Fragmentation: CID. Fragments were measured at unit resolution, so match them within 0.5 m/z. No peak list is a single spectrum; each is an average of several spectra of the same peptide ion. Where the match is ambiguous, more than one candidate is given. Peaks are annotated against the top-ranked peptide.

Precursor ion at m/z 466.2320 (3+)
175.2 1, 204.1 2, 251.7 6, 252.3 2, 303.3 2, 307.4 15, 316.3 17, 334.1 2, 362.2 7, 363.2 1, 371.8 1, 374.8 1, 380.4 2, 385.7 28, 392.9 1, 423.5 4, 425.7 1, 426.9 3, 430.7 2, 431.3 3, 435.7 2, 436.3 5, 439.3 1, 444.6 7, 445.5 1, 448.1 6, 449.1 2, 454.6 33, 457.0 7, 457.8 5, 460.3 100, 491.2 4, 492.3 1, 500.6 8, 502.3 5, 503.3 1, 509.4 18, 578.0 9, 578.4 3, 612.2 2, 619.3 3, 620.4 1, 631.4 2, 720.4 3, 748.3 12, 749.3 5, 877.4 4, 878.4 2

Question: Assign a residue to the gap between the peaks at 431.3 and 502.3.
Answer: The step is 71.0; alanine (A) has residue mass 71.0 and matches it.

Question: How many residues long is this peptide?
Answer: 11 residues.

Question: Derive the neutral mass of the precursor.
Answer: Multiplying (m/z − 1.00728) by 3 gives a neutral mass of 1395.674 Da.

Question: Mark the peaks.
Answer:
460.3 p-H2O+++
385.7 y9+++
509.4 y8++ or b4+
316.3 y5++
307.4 y5-H2O++
748.3 b6-H2O+
578.0 y9++
362.2 b3-H2O+
251.7 y4++
502.3 y4+
749.3 b6-H2O+ M+1
877.4 b7-H2O+
491.2 b4-H2O+
619.3 b5-H2O+
431.3 y3+
492.3 b4-H2O+ M+1
503.3 y4+ M+1
620.4 b5-H2O+ M+1
363.2 b3-H2O+ M+1

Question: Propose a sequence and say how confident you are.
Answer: {"ELHEQEEAQKR": 0.99}